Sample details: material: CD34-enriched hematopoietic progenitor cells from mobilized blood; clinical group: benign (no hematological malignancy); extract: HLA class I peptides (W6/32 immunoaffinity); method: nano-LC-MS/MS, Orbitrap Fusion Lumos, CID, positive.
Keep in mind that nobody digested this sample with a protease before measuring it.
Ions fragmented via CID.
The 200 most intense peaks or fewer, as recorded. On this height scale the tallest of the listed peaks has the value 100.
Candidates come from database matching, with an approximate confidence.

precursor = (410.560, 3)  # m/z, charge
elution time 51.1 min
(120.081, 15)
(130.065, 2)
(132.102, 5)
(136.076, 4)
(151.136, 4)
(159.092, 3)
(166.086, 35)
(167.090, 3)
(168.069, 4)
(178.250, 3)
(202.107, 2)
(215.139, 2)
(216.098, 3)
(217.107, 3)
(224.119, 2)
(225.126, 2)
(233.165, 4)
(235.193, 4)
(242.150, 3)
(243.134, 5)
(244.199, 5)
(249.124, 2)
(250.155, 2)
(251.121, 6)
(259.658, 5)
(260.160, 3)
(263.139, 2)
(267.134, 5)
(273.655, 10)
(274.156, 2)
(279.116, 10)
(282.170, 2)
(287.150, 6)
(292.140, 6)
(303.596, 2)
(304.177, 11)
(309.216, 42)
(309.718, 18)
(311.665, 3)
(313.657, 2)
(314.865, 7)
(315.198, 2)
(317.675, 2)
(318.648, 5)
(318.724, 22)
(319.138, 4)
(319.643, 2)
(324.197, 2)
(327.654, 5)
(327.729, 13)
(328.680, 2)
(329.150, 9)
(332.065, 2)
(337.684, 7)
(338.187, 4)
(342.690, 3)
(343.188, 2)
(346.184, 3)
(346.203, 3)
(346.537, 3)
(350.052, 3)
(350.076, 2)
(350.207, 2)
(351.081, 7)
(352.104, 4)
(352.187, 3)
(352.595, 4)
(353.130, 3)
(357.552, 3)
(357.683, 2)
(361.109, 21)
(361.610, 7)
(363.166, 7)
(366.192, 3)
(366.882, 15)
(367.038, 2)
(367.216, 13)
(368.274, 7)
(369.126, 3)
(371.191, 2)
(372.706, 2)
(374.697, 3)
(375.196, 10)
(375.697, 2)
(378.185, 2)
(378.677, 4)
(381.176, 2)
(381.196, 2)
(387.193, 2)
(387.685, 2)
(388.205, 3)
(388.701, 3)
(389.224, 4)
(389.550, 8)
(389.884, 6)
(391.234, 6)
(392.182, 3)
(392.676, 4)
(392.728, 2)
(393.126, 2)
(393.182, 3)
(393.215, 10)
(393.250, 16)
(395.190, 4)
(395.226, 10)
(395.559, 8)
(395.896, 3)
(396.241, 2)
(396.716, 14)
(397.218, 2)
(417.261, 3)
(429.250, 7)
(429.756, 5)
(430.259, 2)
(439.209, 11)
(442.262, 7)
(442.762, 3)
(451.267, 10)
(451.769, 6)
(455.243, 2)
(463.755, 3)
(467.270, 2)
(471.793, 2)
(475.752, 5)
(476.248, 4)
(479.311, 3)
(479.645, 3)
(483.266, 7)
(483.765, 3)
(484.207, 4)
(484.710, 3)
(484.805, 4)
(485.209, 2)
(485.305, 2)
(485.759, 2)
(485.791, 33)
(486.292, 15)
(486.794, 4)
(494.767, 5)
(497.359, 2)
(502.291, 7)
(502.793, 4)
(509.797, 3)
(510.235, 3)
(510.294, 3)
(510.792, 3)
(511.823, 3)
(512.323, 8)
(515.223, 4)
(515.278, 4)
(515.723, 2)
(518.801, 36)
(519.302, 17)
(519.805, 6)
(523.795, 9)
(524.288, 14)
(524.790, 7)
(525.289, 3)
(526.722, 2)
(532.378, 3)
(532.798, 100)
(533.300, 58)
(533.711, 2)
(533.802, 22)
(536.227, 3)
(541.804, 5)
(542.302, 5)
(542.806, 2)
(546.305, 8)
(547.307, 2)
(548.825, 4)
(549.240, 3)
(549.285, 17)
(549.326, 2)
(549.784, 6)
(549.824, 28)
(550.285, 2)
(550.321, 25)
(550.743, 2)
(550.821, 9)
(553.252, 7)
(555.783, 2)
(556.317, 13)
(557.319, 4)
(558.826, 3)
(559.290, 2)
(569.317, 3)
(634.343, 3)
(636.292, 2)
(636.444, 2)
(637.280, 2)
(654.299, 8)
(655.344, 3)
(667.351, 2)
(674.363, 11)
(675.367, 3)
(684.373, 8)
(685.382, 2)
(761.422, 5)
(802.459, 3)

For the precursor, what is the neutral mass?
That works out to 1228.658 Da: (m/z − 1.00728) × 3.

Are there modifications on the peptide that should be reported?
Nope.

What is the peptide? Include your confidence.
FRLEQKVYF
Probability correct: 0.99

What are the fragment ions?
166.086 is y1, 329.150 is y2, 556.317 is y4, 684.373 is y5, 342.690 is y5++, 463.755 is y7++, 541.804 is y8++, 304.177 is b2, 417.261 is b3, 546.305 is b4, 273.655 is b4++, 674.363 is b5, 337.684 is b5++, 802.459 is b6, 451.267 is b7++, 532.798 is b8++, 667.351 is y5-NH3, 455.243 is y7-NH3++, 287.150 is b2-NH3, 328.680 is b5-H2O++, 392.728 is b6-H2O++, 393.215 is b6-NH3++, 442.262 is b7-H2O++, 523.795 is b8-H2O++, 524.288 is b8-NH3++, 371.191 is internal LEQ, 391.234 is internal KVY, 120.081 is Imm-F, 136.076 is Imm-Y, 167.090 is y1 M+1, 274.156 is b4++ M+1, 338.187 is b5++ M+1, 442.762 is b7-H2O++ M+1, 451.769 is b7++ M+1, 524.790 is b8-NH3++ M+1, 525.289 is b8-NH3++ M+2, 533.300 is b8++ M+1, 533.802 is b8++ M+2, 542.302 is y8++ M+1, 542.806 is y8++ M+2, 547.307 is b4 M+1, 557.319 is y4 M+1, 675.367 is b5 M+1, 685.382 is y5 M+1